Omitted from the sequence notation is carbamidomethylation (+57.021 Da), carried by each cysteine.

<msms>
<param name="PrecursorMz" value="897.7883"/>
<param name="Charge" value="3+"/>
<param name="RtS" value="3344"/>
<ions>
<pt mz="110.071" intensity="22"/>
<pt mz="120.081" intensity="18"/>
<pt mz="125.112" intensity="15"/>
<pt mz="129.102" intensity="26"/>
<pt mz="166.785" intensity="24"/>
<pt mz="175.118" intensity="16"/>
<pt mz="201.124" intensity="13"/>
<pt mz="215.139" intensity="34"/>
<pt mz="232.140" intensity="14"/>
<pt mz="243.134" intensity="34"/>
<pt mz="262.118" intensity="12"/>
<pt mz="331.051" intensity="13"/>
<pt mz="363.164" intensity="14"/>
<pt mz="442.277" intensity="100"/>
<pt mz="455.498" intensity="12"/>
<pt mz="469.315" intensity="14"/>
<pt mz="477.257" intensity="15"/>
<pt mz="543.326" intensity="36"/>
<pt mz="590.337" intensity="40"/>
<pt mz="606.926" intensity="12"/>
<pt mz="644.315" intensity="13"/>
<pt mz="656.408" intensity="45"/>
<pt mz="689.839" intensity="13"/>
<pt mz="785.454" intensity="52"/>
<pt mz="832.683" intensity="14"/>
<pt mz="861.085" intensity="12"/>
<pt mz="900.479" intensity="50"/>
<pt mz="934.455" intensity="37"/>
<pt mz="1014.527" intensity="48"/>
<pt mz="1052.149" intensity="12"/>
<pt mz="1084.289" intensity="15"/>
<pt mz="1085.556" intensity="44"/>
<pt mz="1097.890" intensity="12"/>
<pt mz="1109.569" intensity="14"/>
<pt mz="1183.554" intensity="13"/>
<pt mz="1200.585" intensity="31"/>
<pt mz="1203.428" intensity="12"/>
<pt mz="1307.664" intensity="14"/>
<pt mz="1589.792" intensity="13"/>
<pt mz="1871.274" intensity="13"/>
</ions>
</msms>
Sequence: IEAEHTLRELDALDANDELTPLGR
Assignment confidence: very strong
Monoisotopic mass: 2690.3511 Da | Intensity explained: 59% | Cleavages seen: 12 of 23 | Source protein: ATP-dependent RNA helicase A (DHX9, Q08211) | Position in protein: 830-853 | Protein's organism: Homo sapiens | Observed mass: 2690.343 Da | Order not fixed by the main ion series: I1-E2, A3-D11, A12-L13, P21-L22
Matched peaks: 442.28 [y4] | 785.45 [y7] | 900.48 [y8] | 1014.53 [y9] | 656.41 [y6] | 1085.56 [y10] | 543.33 [y5] | 243.13 [b2] | 215.14 [a2] | 1200.59 [y11] | 110.07 [immonium H] | 175.12 [y1] | 1307.66 [b11] | 232.14 [y2] | 1183.55 [y11-17] | 1589.79 [b14-17]

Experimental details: Species: Homo sapiens. Sample details: clinical group: histologically normal; time: adult; material: B cells; extract: basic reversed-phase peptide fractionation; method: basic reversed-phase fractionation, LTQ Orbitrap Velos; fraction: 30. The spectra were recorded with HCD fragmentation.